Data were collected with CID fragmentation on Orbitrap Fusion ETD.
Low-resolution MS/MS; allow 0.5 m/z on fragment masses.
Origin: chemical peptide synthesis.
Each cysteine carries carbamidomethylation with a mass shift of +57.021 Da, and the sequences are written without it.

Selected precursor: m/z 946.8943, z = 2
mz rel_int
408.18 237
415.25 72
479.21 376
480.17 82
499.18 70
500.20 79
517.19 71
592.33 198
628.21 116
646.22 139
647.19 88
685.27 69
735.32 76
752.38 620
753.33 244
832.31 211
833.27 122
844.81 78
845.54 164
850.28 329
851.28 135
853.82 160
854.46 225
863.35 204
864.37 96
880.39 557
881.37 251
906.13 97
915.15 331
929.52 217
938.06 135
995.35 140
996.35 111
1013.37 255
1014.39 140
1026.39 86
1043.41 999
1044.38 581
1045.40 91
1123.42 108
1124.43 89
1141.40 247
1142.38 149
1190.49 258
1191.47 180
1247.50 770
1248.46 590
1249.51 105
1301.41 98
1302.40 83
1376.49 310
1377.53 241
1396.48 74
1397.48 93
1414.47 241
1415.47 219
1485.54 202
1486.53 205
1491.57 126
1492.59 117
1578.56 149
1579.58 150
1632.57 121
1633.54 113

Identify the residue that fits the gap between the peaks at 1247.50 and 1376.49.
A difference of 128.99 is observed; it matches glutamate (E), residue mass 129.04.

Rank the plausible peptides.
GEQSDEGFYQCLAM(+15.99)NK
Chance of being right: 99%

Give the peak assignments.
1043.41 = y8 | 1247.50 = y10 | 752.38 = y6 | 1248.46 = y10 isotope | 1044.38 = y8 isotope | 880.39 = y7 | 479.21 = y4 | 850.28 = b8 | 1376.49 = y11 | 1190.49 = y9 | 1013.37 = b9 | 881.37 = y7 isotope | 1141.40 = b10 | 753.33 = y6 isotope | 1377.53 = y11 isotope | 1414.47 = b12 | 408.18 = y3 | 1415.47 = b12 isotope | 832.31 = b8-18 | 1486.53 = b13 isotope | 863.35 = y7-17 | 1485.54 = b13 | 592.33 = y5 | 1191.47 = y9 isotope | 853.82 = y14^2+ | 1579.58 = y13 isotope | 1142.38 = b10 isotope | 1578.56 = y13 | 995.35 = b9-18 | 1014.39 = b9 isotope | 646.22 = b6 | 851.28 = b8 isotope | 938.06 = p-18^2+ | 1491.57 = y12 | 1632.57 = b14 | 1492.59 = y12 isotope | 628.21 = b6-18 | 1633.54 = b14 isotope | 1123.42 = b10-18 | 1301.41 = b11 | 864.37 = y7-17 isotope | 1397.48 = b12-17 | 1026.39 = y8-17 | 1302.40 = b11 isotope | 480.17 = y4 isotope | 500.20 = b5-17 | 844.81 = y14-18^2+ | 735.32 = y6-17 | 1396.48 = b12-18 | 517.19 = b5 | 499.18 = b5-18 | 685.27 = b7-18